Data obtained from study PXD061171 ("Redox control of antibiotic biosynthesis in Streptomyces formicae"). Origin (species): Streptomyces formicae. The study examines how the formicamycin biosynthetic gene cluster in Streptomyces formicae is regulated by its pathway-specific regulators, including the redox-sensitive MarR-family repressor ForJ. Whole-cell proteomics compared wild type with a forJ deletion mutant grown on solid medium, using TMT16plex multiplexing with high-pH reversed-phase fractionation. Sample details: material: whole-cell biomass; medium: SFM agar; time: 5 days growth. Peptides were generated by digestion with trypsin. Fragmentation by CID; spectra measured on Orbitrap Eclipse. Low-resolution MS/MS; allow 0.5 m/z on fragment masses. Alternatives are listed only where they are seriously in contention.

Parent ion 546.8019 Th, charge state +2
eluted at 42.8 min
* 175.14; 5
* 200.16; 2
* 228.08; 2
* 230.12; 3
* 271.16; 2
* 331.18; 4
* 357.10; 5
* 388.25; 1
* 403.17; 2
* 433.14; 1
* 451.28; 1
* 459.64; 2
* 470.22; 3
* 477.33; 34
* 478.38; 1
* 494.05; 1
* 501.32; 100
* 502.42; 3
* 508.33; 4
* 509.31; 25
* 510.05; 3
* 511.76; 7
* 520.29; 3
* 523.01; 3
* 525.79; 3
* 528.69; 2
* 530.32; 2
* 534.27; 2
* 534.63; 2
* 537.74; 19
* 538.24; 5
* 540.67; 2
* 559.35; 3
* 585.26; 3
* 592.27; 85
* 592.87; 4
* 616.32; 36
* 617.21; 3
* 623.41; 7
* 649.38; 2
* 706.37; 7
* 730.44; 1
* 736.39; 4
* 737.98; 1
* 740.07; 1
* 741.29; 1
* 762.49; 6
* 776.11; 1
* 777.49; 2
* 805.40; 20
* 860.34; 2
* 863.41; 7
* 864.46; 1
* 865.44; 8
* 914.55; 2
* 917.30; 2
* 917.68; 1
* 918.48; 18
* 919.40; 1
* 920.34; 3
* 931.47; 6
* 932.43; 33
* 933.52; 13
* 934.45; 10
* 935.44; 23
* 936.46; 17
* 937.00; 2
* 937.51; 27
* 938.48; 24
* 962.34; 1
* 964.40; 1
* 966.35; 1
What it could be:
1. (tmtpro)-GDDGGVLR	secure, 99%
Modified residues: a TMTpro tag on the N-terminus | Monoisotopic mass: 1091.5896 Da | Share of listed intensity explained: 52% | Backbone bonds with an ion: 5 of 7 | Organism: Streptomyces formicae | Measured neutral mass: 1091.589 Da
Ion assignments: 175.14 -> y1 +R; 501.32 -> y5; 616.32 -> y6 +D; 477.33 -> b2 +(tmtpro)-GD; 592.27 -> b3 +D; 706.37 -> b5 +GG; 805.40 -> b6 +V; 918.48 -> b7 +L; 537.74 -> precursor-H2O^2; 478.38 -> b2 iso1; 502.42 -> y5 iso1; 617.21 -> y6 iso1; 919.40 -> b7 iso1